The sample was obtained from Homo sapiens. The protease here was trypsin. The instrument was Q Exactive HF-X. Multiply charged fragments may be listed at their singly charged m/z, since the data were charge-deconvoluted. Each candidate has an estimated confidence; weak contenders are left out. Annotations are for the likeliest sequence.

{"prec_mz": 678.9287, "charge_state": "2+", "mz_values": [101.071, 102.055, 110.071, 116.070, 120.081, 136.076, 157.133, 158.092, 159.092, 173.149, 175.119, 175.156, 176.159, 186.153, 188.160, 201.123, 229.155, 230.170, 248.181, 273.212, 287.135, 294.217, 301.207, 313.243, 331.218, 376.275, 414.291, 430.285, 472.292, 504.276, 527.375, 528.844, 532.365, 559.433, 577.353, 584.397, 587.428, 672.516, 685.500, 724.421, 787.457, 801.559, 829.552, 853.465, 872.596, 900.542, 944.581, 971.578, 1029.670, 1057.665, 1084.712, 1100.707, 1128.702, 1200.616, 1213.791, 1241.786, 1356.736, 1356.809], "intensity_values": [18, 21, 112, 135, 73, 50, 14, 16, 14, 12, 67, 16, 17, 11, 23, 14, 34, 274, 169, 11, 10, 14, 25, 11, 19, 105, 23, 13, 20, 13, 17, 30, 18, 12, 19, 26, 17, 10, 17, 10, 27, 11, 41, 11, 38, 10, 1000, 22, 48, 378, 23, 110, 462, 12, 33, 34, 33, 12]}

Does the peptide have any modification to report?
Yes, the peptide has a TMT 6/10/11-plex tag on the N-terminus and a TMT 6/10/11-plex tag on K1.

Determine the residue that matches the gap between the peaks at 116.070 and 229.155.
Gap 113.085: leucine or isoleucine (L/I), residue mass 113.084.

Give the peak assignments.
102.06 [E immonium] | 116.07 [y1] | 229.16 [y2] | 230.17 [intact tag] | 559.43 [a1] | 587.43 [b1] | 672.52 [a2] | 801.56 [a3] | 829.55 [b3] | 944.58 [b4] | 1029.67 [a5] | 1057.67 [b5] | 1100.71 [a6] | 1128.70 [b6] | 1213.79 [a7] | 1241.79 [b7]

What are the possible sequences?
1) (tmt)-K(tmt)LEDIALP	0.98

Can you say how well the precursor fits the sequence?
The deviation from the calculated m/z of 678.9288 is -0.1 ppm.

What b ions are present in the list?
b1, b3, b4, b5, b6 and b7.

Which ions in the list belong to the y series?
y1 and y2.